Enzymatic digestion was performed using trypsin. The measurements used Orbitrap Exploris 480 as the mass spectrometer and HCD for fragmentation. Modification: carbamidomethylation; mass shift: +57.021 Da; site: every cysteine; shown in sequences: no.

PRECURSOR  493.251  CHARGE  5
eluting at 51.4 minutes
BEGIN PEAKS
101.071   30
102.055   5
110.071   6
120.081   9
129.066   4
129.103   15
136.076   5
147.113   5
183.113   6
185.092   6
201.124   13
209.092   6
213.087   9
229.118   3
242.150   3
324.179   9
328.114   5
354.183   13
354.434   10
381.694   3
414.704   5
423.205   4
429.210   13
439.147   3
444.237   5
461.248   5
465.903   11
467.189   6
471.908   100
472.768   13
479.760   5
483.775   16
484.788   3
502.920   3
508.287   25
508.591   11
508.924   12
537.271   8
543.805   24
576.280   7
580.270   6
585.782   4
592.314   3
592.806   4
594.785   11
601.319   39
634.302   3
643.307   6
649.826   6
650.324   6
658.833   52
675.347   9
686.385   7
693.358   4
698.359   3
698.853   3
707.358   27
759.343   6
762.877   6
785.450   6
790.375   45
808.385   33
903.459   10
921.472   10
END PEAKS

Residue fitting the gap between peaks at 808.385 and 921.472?
A gap of 113.087 fits leucine or isoleucine (L/I), residue mass 113.084.

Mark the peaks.
101.071 (imm Q) | 102.055 (a1+) | 110.071 (imm H) | 129.103 (y1-H2O+) | 147.113 (y1+) | 185.092 (internal PD-CO) | 201.124 (a2+) | 213.087 (internal PD) | 229.118 (b2+) | 242.150 (internal IQ) | 328.114 (internal PDD) | 461.248 (b4-H2O+) | 467.189 (internal HDVD) | 471.908 (y13+++) | 472.768 (y8++) | 508.287 (y9++) | 543.805 (y10++) | 576.280 (b5-H2O+) | 592.314 (y11-H2O++) | 592.806 (y11-NH3++) | 601.319 (y11++) | 649.826 (y12-H2O++) | 650.324 (y12-NH3++) | 658.833 (y12++) | 675.347 (b6-H2O+) | 693.358 (b6+) | 698.359 (y13-H2O++) | 707.358 (y13++) | 762.877 (y14-NH3++) | 790.375 (b7-H2O+) | 808.385 (b7+) | 903.459 (b8-H2O+) | 921.472 (b8+)

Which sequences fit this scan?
{"EVIHDVDIQPDDAAAAREVRDK": 0.99}

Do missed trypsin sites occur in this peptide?
Number missed: 2, directly after R17 and R20.